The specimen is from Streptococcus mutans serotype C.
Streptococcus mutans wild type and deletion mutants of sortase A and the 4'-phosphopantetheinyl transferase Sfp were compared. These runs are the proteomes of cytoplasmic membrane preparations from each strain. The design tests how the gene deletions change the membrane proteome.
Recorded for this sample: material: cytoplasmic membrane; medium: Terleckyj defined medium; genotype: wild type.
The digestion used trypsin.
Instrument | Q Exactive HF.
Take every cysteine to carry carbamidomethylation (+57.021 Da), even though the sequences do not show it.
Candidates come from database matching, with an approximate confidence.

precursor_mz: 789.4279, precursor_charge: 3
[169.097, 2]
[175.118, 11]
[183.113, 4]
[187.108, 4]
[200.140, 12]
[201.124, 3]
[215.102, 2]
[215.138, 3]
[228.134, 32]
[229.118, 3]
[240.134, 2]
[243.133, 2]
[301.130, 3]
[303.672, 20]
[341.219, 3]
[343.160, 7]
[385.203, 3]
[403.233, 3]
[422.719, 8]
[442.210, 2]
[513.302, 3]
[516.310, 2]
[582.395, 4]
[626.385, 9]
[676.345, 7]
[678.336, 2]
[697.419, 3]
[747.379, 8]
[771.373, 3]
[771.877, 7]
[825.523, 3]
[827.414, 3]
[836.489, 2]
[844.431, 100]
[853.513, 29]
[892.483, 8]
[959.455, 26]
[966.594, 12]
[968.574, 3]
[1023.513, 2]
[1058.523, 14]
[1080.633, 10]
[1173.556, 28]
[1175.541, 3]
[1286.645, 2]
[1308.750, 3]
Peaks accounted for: y1+ +R 175.118, y3+ +VE 403.233, y4+ +L 516.310, y5+ +C 676.345, y6+ +A 747.379, y7+ +P 844.431, y7++ 422.719, y8+ +D 959.455, y9+ +V 1058.523, y10+ +D 1173.556, y11+ +I 1286.645, b2+ +LN 228.134, b3+ +L 341.219, b5+ +KL 582.395, b6+ +D 697.419, b8+ +GV 853.513, b9+ +I 966.594, b10+ +N 1080.633, b12+ +ID 1308.750, y7-NH3+ 827.414, b8-NH3+ 836.489, a2+ 200.140, int PA 169.097, int DV-CO 187.108, int LD-CO 201.124, int DV 215.102, int LD 229.118, int NID 343.160, int LDGV 385.203, int PACL 442.210
Proposed peptides: {"LNLKLDGVINIDVDPACLVER": 0.99}
Formula: C103H176N28O33S
Calculated monoisotopic mass: 2365.2675 Da
Explained intensity: 82%
Bonds covered: 16 of 20
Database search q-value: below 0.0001
From protein: Adenylate kinase (adk, Q8DS33)
Residues: 104-124
Stretches of unproven order: L1-N2, K4-L5, G7-V8, V19-E20